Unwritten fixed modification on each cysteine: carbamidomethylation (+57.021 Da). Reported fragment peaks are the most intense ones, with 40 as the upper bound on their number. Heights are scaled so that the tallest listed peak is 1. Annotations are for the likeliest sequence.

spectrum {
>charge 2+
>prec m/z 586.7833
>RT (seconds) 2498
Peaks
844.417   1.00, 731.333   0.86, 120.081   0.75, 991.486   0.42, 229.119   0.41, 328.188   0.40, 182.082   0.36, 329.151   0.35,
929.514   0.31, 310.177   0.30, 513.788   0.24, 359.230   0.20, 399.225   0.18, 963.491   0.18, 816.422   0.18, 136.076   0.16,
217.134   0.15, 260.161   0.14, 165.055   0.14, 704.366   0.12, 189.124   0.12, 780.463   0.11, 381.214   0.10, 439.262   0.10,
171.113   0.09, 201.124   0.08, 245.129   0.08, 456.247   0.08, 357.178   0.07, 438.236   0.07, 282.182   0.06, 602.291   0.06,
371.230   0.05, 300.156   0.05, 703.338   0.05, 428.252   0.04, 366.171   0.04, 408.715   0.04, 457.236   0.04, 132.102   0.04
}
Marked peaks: 182.082 y1 +Y; 329.151 y2 +F; 602.291 b5; 731.333 b6 +E; 366.171 b6^2; 844.417 b7 +I; 991.486 b8 +F; 703.338 a6; 816.422 a7; 963.491 a8; 120.081 immonium F; 136.076 immonium Y
Leading candidate: NTRTEEIFY, very high, 99%
Modified residues: none | Molecular formula: C52H77N13O18 | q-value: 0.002 | Taxon: Homo sapiens | Precursor neutral mass: 1171.552 Da | Peptide ends: one end was not made by the enzyme | Order not shown by the fragments: N1-E5

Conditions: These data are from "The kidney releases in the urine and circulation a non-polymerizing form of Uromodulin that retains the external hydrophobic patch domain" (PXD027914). The sample was obtained from Homo sapiens. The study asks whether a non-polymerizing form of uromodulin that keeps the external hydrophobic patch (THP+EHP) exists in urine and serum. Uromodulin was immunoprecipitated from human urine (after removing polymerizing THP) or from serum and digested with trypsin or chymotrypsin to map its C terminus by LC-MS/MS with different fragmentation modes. enzyme=chymotrypsin. Fragmented by HCD.